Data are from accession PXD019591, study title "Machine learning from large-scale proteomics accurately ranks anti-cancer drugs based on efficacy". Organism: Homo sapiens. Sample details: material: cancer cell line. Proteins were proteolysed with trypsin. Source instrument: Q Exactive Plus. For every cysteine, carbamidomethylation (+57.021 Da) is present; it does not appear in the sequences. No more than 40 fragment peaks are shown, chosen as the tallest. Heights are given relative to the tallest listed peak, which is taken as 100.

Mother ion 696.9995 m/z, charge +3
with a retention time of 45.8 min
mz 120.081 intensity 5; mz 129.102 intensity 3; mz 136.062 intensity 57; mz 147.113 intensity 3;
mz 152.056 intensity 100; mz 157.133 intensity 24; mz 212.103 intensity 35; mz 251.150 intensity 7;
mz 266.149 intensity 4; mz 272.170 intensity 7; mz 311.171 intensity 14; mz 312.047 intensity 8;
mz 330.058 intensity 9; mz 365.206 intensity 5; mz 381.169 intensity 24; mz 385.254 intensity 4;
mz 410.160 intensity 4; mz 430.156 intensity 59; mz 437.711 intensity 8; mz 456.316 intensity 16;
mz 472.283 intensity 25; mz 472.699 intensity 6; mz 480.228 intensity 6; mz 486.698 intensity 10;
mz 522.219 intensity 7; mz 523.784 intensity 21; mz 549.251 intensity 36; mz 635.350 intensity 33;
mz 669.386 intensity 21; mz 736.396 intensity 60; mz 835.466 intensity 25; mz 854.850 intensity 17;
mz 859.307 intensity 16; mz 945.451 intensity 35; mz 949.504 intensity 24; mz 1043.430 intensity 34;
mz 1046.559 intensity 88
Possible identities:
#1 ARHDS(+79.97)PDLAPNVTYSLPR (0.99)
PTMs: phosphorylation on S5
Chemical formula: C87H138N27O31P
Protein match: BUD13 homolog (BUD13, Q9BRD0)
Residues: 267-284
Organism: Homo sapiens
Order not fixed by the main ion series: A1-H3, S5-D7, P17-R18
Interpreted peaks: [(1046.559, "y9"), (736.396, "y6"), (430.156, "b7 2+"), (549.251, "b5-H3PO4"), (945.451, "b9-H3PO4"), (212.103, "internal-PN"), (1043.430, "b9"), (635.350, "y5"), (835.466, "y7"), (472.283, "y4"), (949.504, "y8"), (381.169, "b7-H3PO4 2+"), (523.784, "y9 2+"), (859.307, "b7"), (311.171, "internal-PNV"), (486.698, "b8 2+"), (437.711, "b8-H3PO4 2+"), (272.170, "y2"), (522.219, "b9 2+"), (480.228, "b4"), (365.206, "b3"), (385.254, "y3")]